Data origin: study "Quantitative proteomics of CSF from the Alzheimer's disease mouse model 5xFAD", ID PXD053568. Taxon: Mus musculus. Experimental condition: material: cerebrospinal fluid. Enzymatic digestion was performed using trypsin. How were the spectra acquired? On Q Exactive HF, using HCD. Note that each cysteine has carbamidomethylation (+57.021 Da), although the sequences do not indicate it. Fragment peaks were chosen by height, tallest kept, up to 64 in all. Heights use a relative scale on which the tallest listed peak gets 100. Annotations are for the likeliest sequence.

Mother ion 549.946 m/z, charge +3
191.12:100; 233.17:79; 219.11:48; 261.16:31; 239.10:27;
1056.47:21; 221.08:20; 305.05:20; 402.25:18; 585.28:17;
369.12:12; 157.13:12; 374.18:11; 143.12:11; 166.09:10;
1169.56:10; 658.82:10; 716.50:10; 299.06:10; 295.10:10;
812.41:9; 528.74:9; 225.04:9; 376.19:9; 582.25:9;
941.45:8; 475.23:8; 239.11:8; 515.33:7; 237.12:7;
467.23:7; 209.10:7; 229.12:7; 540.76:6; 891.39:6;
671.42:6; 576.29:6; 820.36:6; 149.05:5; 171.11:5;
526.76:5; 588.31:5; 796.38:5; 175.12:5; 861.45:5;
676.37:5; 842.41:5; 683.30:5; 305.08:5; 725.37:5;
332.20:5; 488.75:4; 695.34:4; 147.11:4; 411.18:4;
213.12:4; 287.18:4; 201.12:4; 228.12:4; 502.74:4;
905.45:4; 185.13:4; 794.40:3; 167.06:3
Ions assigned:
m/z 166.09: y1 +F
m/z 237.12: y2 +A
m/z 374.18: y3 +H
m/z 475.23: y4 +T
m/z 588.31: y5 +I
m/z 725.37: y6 +H
m/z 812.41: y7 +S
m/z 941.45: y8 +E
m/z 1056.47: y9 +D
m/z 528.74: y9 2+
m/z 1169.56: y10 +I
m/z 585.28: y10 2+
m/z 658.82: y11 2+ +F
m/z 219.11: b2 +AF
m/z 332.20: b3 +I
m/z 794.40: y7-H2O
m/z 905.45: b8-H2O
m/z 191.12: a2
m/z 201.12: internal ID-CO
m/z 209.10: internal HA
m/z 229.12: internal ID
m/z 233.17: internal FI-CO
m/z 239.11: internal TH
m/z 261.16: internal FI
m/z 376.19: internal FID
m/z 467.23: internal ESHI
Best hit: AFIFIDESHITHAF
Chance of being right: 0.99
Other contenders: nothing close
Mods: none
Calculated monoisotopic mass: 1646.8093 Da
Share of listed intensity explained: 60%
Backbone bonds with an ion: 12 of 13
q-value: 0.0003
Precursor neutral mass: 1646.816 Da
Peptide ends: one end was not made by the enzyme